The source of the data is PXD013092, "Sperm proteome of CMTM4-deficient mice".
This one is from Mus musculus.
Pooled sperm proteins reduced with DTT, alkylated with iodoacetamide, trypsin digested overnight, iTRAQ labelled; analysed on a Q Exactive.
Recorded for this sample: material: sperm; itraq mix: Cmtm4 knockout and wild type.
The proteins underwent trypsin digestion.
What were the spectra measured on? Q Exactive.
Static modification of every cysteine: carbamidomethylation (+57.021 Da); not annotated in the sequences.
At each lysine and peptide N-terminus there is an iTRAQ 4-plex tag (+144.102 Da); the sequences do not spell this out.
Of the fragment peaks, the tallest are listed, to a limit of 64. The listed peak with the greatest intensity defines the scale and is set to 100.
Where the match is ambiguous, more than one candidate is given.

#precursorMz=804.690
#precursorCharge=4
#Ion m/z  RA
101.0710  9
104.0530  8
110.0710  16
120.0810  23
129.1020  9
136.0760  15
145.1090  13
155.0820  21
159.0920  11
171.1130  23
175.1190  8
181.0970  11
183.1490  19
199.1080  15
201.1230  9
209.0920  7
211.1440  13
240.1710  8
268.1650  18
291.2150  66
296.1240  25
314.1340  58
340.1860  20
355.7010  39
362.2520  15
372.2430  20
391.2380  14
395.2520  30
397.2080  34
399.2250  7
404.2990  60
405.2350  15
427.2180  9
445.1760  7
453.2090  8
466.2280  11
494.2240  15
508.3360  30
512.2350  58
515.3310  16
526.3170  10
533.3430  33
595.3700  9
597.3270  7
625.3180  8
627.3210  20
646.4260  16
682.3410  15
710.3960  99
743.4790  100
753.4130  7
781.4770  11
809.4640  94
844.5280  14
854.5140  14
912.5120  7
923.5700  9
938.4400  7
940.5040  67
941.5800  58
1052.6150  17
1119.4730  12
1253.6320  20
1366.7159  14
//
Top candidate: IHISDVMPTDLPGLEDLGVQPTPLELK
How sure: 99%
Elemental formula: C139[13C]6H239N33[15N]2O44S
Calculated monoisotopic mass: 3214.7403 Da
Intensity explained: 85%
Backbone bonds with an ion: 15 of 26
Protein match: NADH dehydrogenase [ubiquinone] 1 alpha subcomplex subunit 9, mitochondrial (Ndufa9, Q9DC69)
Species: Mus musculus
Observed mass: 3214.731 Da
Order not shown by the fragments: I1-H2, P8-D10, P12-Q20
Assigned peaks: 101.0710 [imm(Q)]; 104.0530 [imm(M)]; 110.0710 [imm(H)]; 145.1090 [whole tag]; 155.0820 [internal-PG]; 171.1130 [internal-GL]; 181.0970 [internal-PT-H2O]; 183.1490 [internal-LP-CO]; 199.1080 [internal-PT]; 201.1230 [internal-IS]; 211.1440 [internal-LP]; 268.1650 [internal-LPG]; 291.2150 [y1]; 296.1240 [internal-PTD-H2O]; 314.1340 [internal-PTD]; 340.1860 [internal-PLE]; 355.7010 [b5++]; 372.2430 [y5++]; 395.2520 [b2]; 397.2080 [internal-PGLE]; 404.2990 [y2]; 405.2350 [b6++]; 427.2180 [internal-PTDL]; 445.1760 [internal-MPTD]; 453.2090 [internal-HISD]; 508.3360 [b3]; 512.2350 [internal-PGLED]; 515.3310 [y3-H2O]; 526.3170 [y8-H2O++]; 533.3430 [y3]; 595.3700 [b4]; 625.3180 [internal-PGLEDL]; 627.3210 [b10++]; 646.4260 [y4]; 710.3960 [b5]; 743.4790 [y5]; 809.4640 [b6]; 844.5280 [y6]; 912.5120 [a7]; 923.5700 [y7-H2O]; 940.5040 [b7]; 941.5800 [y7]; 1052.6150 [y8-NH3]; 1253.6320 [b10]; 1366.7159 [b11]